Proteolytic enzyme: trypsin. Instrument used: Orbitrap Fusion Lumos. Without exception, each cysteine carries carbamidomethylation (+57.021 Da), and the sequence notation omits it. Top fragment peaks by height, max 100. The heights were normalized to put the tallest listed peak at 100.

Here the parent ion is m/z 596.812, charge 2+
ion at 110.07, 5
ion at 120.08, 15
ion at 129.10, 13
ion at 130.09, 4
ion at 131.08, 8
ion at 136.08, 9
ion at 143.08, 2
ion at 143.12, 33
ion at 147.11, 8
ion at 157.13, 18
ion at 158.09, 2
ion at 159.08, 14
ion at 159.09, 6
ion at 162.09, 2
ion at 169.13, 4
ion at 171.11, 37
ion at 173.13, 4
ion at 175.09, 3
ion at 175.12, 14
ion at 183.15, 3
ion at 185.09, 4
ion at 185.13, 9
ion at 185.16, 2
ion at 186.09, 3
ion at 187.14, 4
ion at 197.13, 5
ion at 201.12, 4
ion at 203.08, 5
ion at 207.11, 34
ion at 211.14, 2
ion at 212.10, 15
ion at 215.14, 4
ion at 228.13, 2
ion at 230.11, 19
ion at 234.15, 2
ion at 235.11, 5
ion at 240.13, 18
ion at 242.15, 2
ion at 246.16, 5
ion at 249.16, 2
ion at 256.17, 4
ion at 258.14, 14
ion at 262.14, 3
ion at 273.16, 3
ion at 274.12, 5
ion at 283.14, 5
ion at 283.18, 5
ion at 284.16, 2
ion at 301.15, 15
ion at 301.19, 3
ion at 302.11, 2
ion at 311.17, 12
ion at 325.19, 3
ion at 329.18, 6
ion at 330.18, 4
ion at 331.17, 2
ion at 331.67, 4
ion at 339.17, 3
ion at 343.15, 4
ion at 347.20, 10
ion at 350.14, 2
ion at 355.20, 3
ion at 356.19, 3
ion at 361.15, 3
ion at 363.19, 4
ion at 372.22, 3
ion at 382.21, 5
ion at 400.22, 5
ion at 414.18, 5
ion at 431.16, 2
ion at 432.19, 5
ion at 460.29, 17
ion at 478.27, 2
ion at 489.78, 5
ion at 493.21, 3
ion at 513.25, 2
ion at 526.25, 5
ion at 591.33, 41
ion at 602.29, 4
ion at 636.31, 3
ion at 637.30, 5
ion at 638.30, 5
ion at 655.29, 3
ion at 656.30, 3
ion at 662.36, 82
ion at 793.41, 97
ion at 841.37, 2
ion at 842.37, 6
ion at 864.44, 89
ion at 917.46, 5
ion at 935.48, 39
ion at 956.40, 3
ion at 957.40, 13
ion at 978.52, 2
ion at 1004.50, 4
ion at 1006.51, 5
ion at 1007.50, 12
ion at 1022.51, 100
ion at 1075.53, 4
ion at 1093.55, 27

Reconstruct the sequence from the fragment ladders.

The neutral mass calculated from the precursor m/z 596.812 and charge 2+ is 1191.609 Da.

The y ions, taken from the C-terminus, build up from water plus a proton (19.018):
y1 175.12: +156.10 = R
y2 246.16: +71.04 = A
y3 347.20: +101.04 = T
y4 460.29: +113.09 = L/I
y5 591.33: +131.04 = M
y6 662.36: +71.03 = A
y7 793.41: +131.05 = M
y8 864.44: +71.03 = A
y9 935.48: +71.04 = A
y10 1022.51: +87.03 = S
y11 1093.55: +71.04 = A
Step from the last y ion to MH+: 99.07 = V

Start at 1.007 (a proton) and follow the b series from the N-terminus:
b2 171.11: +170.10 = a gap that may be A + V, or G + L/I (this step gives no order)
b3 258.14: +87.03 = S
b4 329.18: +71.04 = A
b5 400.22: +71.04 = A
b7 602.29: +202.07 = a gap that may be A + M, or D + S (this step gives no order)

Result: VASAAMAMLTAR, 1191.610 Da (calculated). Caveat: nothing in these steps tells L from I.

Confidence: very high
Identified fragments:
y10: 1022.51
y7: 793.41
y8: 864.44
y6: 662.36
y5: 591.33
y9: 935.48
b2: 171.11
a2: 143.12
y11: 1093.55
ASA internal: 230.11
b3-18: 240.13
y4: 460.29
ASAA internal: 301.15
ASA-18 internal: 212.10
AS internal: 159.08
b3: 258.14
y1: 175.12
b4-18: 311.17
y3: 347.20
AS-28 internal: 131.08
b4: 329.18
LT-18 internal: 197.13
b5: 400.22
y2: 246.16
AAM internal: 274.12
y9-18: 917.46
AM internal: 203.08
b5-18: 382.21
y3-17: 330.18
LT internal: 215.14
y11-18: 1075.53
LT-28 internal: 187.14
b7: 602.29
y10-18: 1004.50
AM-28 internal: 175.09
a5: 372.22
SAAM internal: 361.15
a4: 301.19
b6-18: 513.25
y1-17: 158.09
AA internal: 143.08